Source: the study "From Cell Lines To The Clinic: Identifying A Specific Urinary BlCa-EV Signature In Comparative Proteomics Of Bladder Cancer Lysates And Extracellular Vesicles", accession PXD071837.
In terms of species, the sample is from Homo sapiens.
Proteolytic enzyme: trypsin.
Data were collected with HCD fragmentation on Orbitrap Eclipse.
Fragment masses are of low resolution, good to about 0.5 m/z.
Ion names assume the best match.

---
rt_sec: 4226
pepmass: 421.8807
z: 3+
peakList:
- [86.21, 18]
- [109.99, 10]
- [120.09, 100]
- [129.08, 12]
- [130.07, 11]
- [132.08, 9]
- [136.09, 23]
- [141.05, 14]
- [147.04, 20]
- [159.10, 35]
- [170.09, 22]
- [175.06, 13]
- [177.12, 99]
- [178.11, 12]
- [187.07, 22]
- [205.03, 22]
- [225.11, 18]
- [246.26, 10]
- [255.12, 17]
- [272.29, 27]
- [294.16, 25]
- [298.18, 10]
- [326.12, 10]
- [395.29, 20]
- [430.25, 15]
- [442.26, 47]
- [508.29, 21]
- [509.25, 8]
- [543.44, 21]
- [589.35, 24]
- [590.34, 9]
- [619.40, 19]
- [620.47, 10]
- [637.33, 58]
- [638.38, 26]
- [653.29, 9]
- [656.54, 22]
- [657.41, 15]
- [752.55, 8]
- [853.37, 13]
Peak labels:
* 175.06 = y(1) +R
* 272.29 = y(2) +P
* 442.26 = y(4) +GL
* 589.35 = y(5) +F
* 752.55 = y(6) +Y
* 853.37 = y(7) +T
* 255.12 = y(2)-NH3
* 246.26 = a(2)
* 86.21 = imm(L/I)
* 109.99 = imm(H)
* 120.09 = imm(F)
* 136.09 = imm(Y)
* 159.10 = imm(W)
* 590.34 = y(5) isotope
Plausible peptides:
- WSHTYFGLPR | firm, 99%
Modified residues: none | Theoretical neutral mass: 1262.6196 Da | Precursor error: +0.5 ppm | Share of listed intensity explained: 39% | Cleavages seen: 6 of 9 | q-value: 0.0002 | Observed mass: 1262.620 Da | Order not shown by the fragments: W1-H3, G7-L8